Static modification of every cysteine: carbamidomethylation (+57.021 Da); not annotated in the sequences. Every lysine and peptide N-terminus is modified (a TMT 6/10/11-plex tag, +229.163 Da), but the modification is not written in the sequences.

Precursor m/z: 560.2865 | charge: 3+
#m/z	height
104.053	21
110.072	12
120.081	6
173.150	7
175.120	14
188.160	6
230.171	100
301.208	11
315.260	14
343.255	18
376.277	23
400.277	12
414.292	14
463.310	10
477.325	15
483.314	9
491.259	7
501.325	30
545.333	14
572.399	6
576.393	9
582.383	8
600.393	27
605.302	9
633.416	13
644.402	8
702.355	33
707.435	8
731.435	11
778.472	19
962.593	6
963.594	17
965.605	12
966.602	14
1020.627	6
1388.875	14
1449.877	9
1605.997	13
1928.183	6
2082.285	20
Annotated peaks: cleaved tag 230.171 | y6 702.355 | b3 501.325 | b4 600.393 | imm(M) 104.053 | y1 175.120 | b2 400.277 | b5 731.435 | b1 301.208 | y5 605.302 | b3-H2O 483.314 | b4-H2O 582.383 | y4 491.259 | a4 572.399
Likeliest peptide: AVTVMMDPNSTQR, probability 0.99
PTMs: only the fixed ones; Monoisotopic mass: 1677.8381 Da; Explained intensity: 49%; Bonds covered: 9 of 12; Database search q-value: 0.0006; Source protein: Exportin-5 (XPO5, Q9HAV4); Position in protein: 16-28; Protein's organism: Homo sapiens; Observed mass: 1677.838 Da; Order not shown by the fragments: M6-D7, S10-Q12

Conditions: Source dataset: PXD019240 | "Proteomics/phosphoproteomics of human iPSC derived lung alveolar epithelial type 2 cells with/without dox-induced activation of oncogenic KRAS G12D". Organism(s): Homo sapiens. Sample details: strain: iPSC line with NKX2-1 GFP and SFTPC tdTomato reporters; material: iPSC-derived alveolar epithelial type 2 cells; genotype: doxycycline-inducible KRAS G12D in AAVS1; extract: whole proteome; tmt mix: doxycycline vs vehicle. The peptides result from digestion with trypsin. The instrument used was Q Exactive HF-X. Charge deconvolution was applied to those fragments whose charge was readable.